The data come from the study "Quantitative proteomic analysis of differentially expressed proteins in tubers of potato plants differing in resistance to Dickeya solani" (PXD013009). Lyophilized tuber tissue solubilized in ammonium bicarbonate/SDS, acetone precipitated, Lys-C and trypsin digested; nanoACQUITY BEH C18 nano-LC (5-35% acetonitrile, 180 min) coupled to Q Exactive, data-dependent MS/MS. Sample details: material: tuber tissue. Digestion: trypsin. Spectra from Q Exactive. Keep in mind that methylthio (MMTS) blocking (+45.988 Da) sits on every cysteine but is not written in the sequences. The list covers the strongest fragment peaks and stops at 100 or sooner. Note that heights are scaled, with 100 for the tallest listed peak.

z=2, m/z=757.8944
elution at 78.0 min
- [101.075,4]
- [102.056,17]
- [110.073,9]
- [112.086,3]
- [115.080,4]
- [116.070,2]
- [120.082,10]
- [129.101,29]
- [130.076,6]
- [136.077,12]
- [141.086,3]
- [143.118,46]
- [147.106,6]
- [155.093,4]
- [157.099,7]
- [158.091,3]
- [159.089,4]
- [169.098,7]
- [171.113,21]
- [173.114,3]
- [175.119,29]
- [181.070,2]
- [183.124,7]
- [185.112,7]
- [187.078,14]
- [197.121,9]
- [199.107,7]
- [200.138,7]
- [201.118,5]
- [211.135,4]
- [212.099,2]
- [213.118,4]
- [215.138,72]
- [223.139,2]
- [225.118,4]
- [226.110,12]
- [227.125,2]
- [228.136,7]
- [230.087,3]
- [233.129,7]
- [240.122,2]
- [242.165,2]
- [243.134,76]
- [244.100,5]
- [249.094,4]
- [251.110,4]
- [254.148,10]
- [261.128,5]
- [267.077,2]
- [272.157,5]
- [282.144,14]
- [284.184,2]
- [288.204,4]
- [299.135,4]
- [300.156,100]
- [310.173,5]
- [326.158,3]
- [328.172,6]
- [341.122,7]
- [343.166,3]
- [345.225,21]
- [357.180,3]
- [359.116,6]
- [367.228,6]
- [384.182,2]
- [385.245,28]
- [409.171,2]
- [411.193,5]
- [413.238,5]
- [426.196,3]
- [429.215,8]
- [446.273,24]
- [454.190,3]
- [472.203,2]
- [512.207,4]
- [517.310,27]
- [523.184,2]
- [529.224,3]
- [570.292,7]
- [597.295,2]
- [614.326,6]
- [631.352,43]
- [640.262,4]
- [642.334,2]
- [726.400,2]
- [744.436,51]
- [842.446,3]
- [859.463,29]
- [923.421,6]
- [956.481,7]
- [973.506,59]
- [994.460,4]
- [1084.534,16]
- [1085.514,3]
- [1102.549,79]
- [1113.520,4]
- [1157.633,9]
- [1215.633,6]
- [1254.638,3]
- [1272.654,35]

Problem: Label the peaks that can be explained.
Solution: y1+ (175.119), y2+ (288.204), y3+ (345.225), y4+ (446.273), y5+ (517.310), y6+ (631.352), y7+ (744.436), y8+ (859.463), y9+ (973.506), y10+ (1102.549), y11+ (1215.633), y12+ (1272.654), b2+ (243.134), b3+ (300.156), b4+ (413.238), y1-NH3+ (158.091), y6-NH3+ (614.326), y9-NH3+ (956.481), y10-H2O+ (1084.534), y10-NH3+ (1085.514), y12-H2O+ (1254.638), b3-H2O+ (282.144), a2+ (215.138), a4+ (385.245), int. GI-CO (143.118), int. GI (171.113), int. LN-CO (200.138), int. LN (228.136), int. IEN (357.180), int. IEND (472.203), imm E (102.056), imm R-NH3 (112.086)

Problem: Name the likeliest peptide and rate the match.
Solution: LEGIENDLNATGLR
Posterior probability: 99%
Lower-ranked matches: none

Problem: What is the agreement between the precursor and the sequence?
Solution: With a calculated m/z of 757.8941, the error comes to +0.4 ppm.

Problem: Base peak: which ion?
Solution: For m/z 300.156, the assignment is b3+: the first 3 residues (LEG), charge 1+.